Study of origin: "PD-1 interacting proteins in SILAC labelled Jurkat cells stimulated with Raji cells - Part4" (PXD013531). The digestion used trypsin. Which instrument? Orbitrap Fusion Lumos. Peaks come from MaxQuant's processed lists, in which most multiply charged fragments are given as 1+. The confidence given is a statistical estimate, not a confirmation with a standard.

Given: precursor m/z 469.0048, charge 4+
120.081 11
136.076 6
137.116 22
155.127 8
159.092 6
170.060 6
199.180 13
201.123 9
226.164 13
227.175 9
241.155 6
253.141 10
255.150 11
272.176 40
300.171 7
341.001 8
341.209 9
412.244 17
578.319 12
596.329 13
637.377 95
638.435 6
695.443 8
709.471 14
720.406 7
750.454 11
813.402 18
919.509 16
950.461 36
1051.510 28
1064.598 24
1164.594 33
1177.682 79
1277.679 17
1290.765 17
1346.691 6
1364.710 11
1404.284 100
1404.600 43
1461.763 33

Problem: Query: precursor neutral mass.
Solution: M = (m/z − 1.00728) × 4 = 1871.990 Da.

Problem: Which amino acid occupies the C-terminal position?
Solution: It is lysine (K).

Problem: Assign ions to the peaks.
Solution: 155.127 (y1 +K[+8.0142]); 226.164 (y2 +A); 813.402 (y7); 950.461 (y8 +H); 1051.510 (y9 +T); 1164.594 (y10 +L); 1277.679 (y11 +L); 1364.710 (y12 +S); 1461.763 (y13 +P); 412.244 (b4); 255.150 (b5^2+ +P); 596.329 (b6 +S); 137.116 (y1-H2O); 1346.691 (y12-H2O); 578.319 (b6-H2O); 341.209 (int GK[+8.0142]F); 120.081 (imm F)

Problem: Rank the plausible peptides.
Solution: AGK[+8.0142]FPSLLTHNENMVAK[+8.0142] (0.99)

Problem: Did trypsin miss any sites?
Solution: No.

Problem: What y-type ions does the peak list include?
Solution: y1, y2, y7, y8, y9, y10, y11, y12 and y13.

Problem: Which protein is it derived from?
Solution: Large ribosomal subunit protein uL1 (RPL10A, P62906), residues 131 to 147.